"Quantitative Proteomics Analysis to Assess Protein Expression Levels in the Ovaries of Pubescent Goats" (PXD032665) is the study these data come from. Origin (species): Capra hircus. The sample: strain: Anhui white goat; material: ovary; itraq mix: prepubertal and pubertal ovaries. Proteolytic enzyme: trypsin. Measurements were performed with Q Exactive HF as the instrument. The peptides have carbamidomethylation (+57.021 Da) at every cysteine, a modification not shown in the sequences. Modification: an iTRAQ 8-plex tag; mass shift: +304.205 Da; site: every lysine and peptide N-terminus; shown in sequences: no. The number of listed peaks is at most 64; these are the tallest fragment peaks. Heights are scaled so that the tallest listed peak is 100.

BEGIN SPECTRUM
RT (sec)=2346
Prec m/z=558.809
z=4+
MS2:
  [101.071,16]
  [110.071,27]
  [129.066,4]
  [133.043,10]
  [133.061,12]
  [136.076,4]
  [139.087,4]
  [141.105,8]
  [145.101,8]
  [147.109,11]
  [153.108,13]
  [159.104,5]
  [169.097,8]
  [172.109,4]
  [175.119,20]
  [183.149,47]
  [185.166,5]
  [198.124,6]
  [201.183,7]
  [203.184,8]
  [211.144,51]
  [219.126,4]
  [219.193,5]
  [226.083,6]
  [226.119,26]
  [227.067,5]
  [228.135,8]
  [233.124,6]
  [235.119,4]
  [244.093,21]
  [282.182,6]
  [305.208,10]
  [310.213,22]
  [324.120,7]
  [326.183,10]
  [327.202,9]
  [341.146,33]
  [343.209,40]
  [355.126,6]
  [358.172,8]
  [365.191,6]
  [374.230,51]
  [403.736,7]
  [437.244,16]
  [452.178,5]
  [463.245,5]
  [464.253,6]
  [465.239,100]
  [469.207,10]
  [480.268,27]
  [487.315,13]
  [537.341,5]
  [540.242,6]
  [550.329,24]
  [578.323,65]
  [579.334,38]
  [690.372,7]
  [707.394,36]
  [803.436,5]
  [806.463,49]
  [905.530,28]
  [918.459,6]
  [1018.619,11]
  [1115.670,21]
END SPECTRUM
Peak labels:
imm. Q	101.07
imm. H	110.07
imm. C(cam)	133.04
int(AP)	169.10
y3(2+)	172.11
y1	175.12
int(LP-28)	183.15
int(PQ-28)	198.12
int(LP)	211.14
int(PQ)	226.12
int(VQ)	228.14
int(HP)	235.12
int(QD)	244.09
int(APL)	282.18
int(PLV)	310.21
y3-17	326.18
int(VVQ)	327.20
int(PQD)	341.15
y3	343.21
int(QVH)	365.19
y7(2+)	403.74
a1	437.24
y4-17	463.25
b1	465.24
int(PQDQ)	469.21
y4	480.27
int(PLVVQ)	537.34
int(PQDQA)	540.24
a2	550.33
b2	578.32
y5	579.33
y6-17	690.37
y6	707.39
b4	803.44
y7	806.46
y8	905.53
b5	918.46
y9	1018.62
y10	1115.67
Proposed peptide: CLPQDQAPLVVQVHPAR (very strong)
Modified residues: only the fixed ones
Explained intensity: 79%
Source protein: Basement membrane-specific heparan sulfate proteoglycan core protein (HSPG2, A0A452EP62)
Residues: 1650-1666
Organism: Capra hircus
Precursor neutral mass: 2231.207 Da
Stretches of unproven order: P3-Q4, Q6-A7, P15-A16